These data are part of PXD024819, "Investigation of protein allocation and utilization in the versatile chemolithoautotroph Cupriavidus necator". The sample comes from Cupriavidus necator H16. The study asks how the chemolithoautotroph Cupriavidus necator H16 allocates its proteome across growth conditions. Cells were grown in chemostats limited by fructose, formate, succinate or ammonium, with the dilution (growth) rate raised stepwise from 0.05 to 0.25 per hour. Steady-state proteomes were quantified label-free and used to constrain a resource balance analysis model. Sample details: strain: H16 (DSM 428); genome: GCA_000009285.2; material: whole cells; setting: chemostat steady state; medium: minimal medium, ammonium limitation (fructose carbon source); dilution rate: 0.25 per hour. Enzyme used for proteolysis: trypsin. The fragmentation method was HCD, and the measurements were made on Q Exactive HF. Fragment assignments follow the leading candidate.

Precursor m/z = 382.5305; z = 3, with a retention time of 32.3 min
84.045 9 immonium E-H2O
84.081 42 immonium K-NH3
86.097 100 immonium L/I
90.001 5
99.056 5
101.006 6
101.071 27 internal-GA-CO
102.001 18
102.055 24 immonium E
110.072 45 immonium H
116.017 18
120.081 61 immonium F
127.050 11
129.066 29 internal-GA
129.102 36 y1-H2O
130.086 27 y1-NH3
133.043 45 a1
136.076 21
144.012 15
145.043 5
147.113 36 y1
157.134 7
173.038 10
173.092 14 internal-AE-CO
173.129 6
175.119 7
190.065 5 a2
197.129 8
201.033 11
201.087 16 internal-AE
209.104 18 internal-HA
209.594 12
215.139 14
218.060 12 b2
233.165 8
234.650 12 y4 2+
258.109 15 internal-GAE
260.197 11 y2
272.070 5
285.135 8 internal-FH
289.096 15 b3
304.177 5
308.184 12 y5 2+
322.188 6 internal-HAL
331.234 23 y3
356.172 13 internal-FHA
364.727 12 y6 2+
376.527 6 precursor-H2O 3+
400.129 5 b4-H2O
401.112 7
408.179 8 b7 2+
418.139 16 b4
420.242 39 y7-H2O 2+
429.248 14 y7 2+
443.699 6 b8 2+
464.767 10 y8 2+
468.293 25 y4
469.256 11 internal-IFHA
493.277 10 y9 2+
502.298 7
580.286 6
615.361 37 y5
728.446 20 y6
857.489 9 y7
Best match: C[+57.0215]GAEIFHALK (firm)
Monoisotopic mass: 1144.5699 Da | Precursor mass error: -0.2 ppm | Share of listed intensity explained: 80% | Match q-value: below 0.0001 | Source protein: Enolase (eno, Q0KCE2) | Location: 181-190 | Neutral mass: 1144.570 Da | Residues whose order the peaks leave open: none